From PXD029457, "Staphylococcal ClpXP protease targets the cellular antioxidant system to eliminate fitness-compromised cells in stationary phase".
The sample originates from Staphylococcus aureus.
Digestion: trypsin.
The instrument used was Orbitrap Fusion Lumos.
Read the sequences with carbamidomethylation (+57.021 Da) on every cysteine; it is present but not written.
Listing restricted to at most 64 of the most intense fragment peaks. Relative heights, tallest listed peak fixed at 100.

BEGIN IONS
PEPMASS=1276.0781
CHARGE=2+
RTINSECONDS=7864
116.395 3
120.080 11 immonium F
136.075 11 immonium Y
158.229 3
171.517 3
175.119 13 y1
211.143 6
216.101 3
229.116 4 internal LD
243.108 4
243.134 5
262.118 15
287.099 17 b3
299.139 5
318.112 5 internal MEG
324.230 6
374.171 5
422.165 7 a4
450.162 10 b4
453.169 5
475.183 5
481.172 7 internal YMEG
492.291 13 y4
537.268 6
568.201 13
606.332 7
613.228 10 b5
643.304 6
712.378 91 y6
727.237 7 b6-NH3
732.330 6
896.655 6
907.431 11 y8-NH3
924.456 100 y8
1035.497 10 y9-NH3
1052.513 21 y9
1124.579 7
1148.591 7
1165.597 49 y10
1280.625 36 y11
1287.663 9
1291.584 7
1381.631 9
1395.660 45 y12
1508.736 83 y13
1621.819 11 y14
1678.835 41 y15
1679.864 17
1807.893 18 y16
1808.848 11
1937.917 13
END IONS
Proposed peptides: {"DGNYYMEGILDDIQPDGYGFLR": "99%"}
PTMs: none; Elemental formula: C114H163N27O38S; Bond coverage: 15 of 21; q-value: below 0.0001; Measured neutral mass: 2550.142 Da; Order not fixed by the main ion series: D1-N3, P15-D16, G17-Y18, G19-L21